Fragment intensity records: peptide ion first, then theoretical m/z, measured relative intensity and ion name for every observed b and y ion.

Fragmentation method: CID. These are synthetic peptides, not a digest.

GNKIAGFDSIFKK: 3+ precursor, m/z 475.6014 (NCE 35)
mz 147.113 intens 4 "y1"
mz 207.129 intens 1 "b4 2+"
mz 242.648 intens 8 "b5 2+"
mz 268.184 intens 3 "y4 2+"
mz 271.158 intens 5 "b6 2+"
mz 275.208 intens 4 "y2"
mz 300.167 intens 9 "b3"
mz 311.700 intens 18 "y5 2+"
mz 344.692 intens 11 "b7 2+"
mz 369.213 intens 13 "y6 2+"
mz 402.206 intens 4 "b8 2+"
mz 413.251 intens 12 "b4"
mz 422.276 intens 17 "y3"
mz 442.747 intens 17 "y7 2+"
mz 445.722 intens 8 "b9 2+"
mz 484.288 intens 4 "b5"
mz 502.264 intens 7 "b10 2+"
mz 506.777 intens 33 "y9 2+"
mz 535.360 intens 7 "y4"
mz 541.309 intens 5 "b6"
mz 563.319 intens 100 "y10 2+"
mz 575.798 intens 8 "b11 2+"
mz 622.392 intens 13 "y5"
mz 627.366 intens 11 "y11 2+"
mz 639.846 intens 11 "b12 2+"
mz 684.388 intens 9 "y12 2+"
mz 688.378 intens 4 "b7"
mz 737.419 intens 8 "y6"
mz 803.405 intens 7 "b8"
mz 890.437 intens 3 "b9"
mz 941.509 intens 3 "y8"

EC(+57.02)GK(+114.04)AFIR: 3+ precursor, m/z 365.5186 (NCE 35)
mz 144.605 intens 1 "y2 2+"
mz 175.119 intens 9 "y1"
mz 218.139 intens 33 "y3 2+"
mz 253.658 intens 42 "y4 2+"
mz 288.203 intens 75 "y2"
mz 290.081 intens 4 "b2"
mz 295.124 intens 11 "b4 2+"
mz 330.642 intens 12 "b5 2+"
mz 347.102 intens 25 "b3"
mz 374.727 intens 9 "y5 2+"
mz 403.238 intens 16 "y6 2+"
mz 404.176 intens 11 "b6 2+"
mz 435.271 intens 100 "y3"
mz 460.718 intens 3 "b7 2+"
mz 483.253 intens 3 "y7 2+"
mz 506.309 intens 67 "y4"
mz 589.240 intens 2 "b4"
mz 660.277 intens 2 "b5"

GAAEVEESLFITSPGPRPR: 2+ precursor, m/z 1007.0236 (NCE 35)
mz 428.273 intens 2 "y3"
mz 490.785 intens 5 "y9 2+"
mz 525.326 intens 2 "y4"
mz 557.257 intens 2 "b6"
mz 564.320 intens 4 "y10 2+"
mz 582.347 intens 4 "y5"
mz 620.862 intens 7 "y11 2+"
mz 664.378 intens 55 "y12 2+"
mz 679.400 intens 38 "y6"
mz 686.299 intens 7 "b7"
mz 728.899 intens 73 "y13 2+"
mz 766.432 intens 16 "y7"
mz 773.331 intens 9 "b8"
mz 793.420 intens 9 "y14 2+"
mz 842.954 intens 78 "y15 2+"
mz 867.480 intens 20 "y8"
mz 871.441 intens 11 "b17 2+"
mz 886.415 intens 11 "b9"
mz 907.476 intens 18 "y16 2+"
mz 919.968 intens 24 "b18 2+"
mz 942.994 intens 73 "y17 2+"
mz 978.513 intens 100 "y18 2+"
mz 980.564 intens 49 "y9"
mz 1033.484 intens 9 "b10"
mz 1127.632 intens 18 "y10"
mz 1146.568 intens 7 "b11"
mz 1240.716 intens 7 "y11"
mz 1247.615 intens 7 "b12"
mz 1327.748 intens 15 "y12"
mz 1334.647 intens 4 "b13"
mz 1431.700 intens 5 "b14"
mz 1456.791 intens 9 "y13"
mz 1585.833 intens 7 "y14"
mz 1684.902 intens 2 "y15"
mz 1741.875 intens 13 "b17"
mz 1838.928 intens 7 "b18"

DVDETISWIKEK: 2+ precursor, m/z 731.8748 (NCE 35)
mz 215.103 intens 4 "b2"
mz 276.155 intens 9 "y2"
mz 330.130 intens 10 "b3"
mz 404.250 intens 24 "y3"
mz 459.172 intens 6 "b4"
mz 502.792 intens 6 "y8 2+"
mz 517.334 intens 22 "y4"
mz 560.220 intens 14 "b5"
mz 567.314 intens 29 "y9 2+"
mz 624.827 intens 68 "y10 2+"
mz 658.822 intens 2 "b11 2+"
mz 673.304 intens 6 "b6"
mz 674.361 intens 44 "y11 2+"
mz 703.414 intens 31 "y5"
mz 760.336 intens 5 "b7"
mz 790.446 intens 100 "y6"
mz 903.530 intens 52 "y7"
mz 946.415 intens 5 "b8"
mz 1004.578 intens 61 "y8"
mz 1059.499 intens 8 "b9"
mz 1133.620 intens 16 "y9"
mz 1248.647 intens 31 "y10"
mz 1316.637 intens 21 "b11"

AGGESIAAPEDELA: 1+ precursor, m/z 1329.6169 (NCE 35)
mz 586.283 intens 1 "b7"
mz 657.320 intens 14 "b8"
mz 673.304 intens 100 "y6"
mz 744.341 intens 32 "y7"
mz 815.378 intens 15 "y8"
mz 883.416 intens 5 "b10"
mz 928.462 intens 3 "y9"
mz 998.443 intens 8 "b11"
mz 1015.494 intens 3 "y10"
mz 1127.485 intens 14 "b12"
mz 1201.558 intens 3 "y12"
mz 1240.569 intens 35 "b13"

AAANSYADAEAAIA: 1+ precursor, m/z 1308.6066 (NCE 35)
mz 835.358 intens 4 "b9"
mz 964.401 intens 11 "b10"
mz 1035.438 intens 20 "b11"
mz 1106.475 intens 41 "b12"
mz 1166.532 intens 1 "y12"
mz 1219.559 intens 100 "b13"

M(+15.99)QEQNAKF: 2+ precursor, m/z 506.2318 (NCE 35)
mz 166.086 intens 18 "y1"
mz 276.101 intens 18 "b2"
mz 294.181 intens 33 "y2"
mz 365.218 intens 12 "y3"
mz 405.144 intens 16 "b3"
mz 423.692 intens 28 "b7 2+"
mz 432.714 intens 25 "y7 2+"
mz 479.261 intens 21 "y4"
mz 533.202 intens 6 "b4"
mz 607.320 intens 24 "y5"
mz 647.245 intens 12 "b5"
mz 718.282 intens 100 "b6"
mz 736.362 intens 54 "y6"
mz 846.377 intens 9 "b7"
mz 864.421 intens 6 "y7"

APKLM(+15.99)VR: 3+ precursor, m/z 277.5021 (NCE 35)
mz 331.705 intens 11 "y5 2+"
mz 380.231 intens 100 "y6 2+"

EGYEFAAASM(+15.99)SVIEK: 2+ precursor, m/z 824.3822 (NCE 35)
mz 276.155 intens 8 "y2"
mz 350.135 intens 3 "b3"
mz 389.239 intens 24 "y3"
mz 440.726 intens 6 "y8 2+"
mz 479.177 intens 6 "b4"
mz 488.308 intens 12 "y4"
mz 575.340 intens 20 "y5"
mz 585.297 intens 2 "y11 2+"
mz 626.246 intens 9 "b5"
mz 649.818 intens 1 "y12 2+"
mz 697.283 intens 22 "b6"
mz 722.375 intens 24 "y6"
mz 731.350 intens 4 "y13 2+"
mz 768.320 intens 25 "b7"
mz 809.407 intens 61 "y7"
mz 839.357 intens 18 "b8"
mz 880.444 intens 93 "y8"
mz 926.389 intens 8 "b9"
mz 951.482 intens 100 "y9"
mz 1022.519 intens 75 "y10"
mz 1073.424 intens 7 "b10"
mz 1160.456 intens 9 "b11"
mz 1169.587 intens 37 "y11"
mz 1259.525 intens 13 "b12"
mz 1298.630 intens 9 "y12"
mz 1372.609 intens 14 "b13"
mz 1501.651 intens 10 "b14"

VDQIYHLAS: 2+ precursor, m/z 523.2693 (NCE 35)
mz 177.087 intens 1 "y2"
mz 215.103 intens 6 "b2"
mz 290.171 intens 2 "y3"
mz 295.650 intens 1 "y5 2+"
mz 343.161 intens 11 "b3"
mz 416.222 intens 10 "y7 2+"
mz 427.230 intens 12 "y4"
mz 435.229 intens 7 "b7 2+"
mz 456.245 intens 43 "b4"
mz 470.748 intens 100 "b8 2+"
mz 473.735 intens 2 "y8 2+"
mz 590.293 intens 26 "y5"
mz 619.309 intens 6 "b5"
mz 703.377 intens 12 "y6"
mz 756.367 intens 9 "b6"
mz 831.436 intens 10 "y7"
mz 869.452 intens 8 "b7"
mz 940.489 intens 28 "b8"
mz 946.463 intens 3 "y8"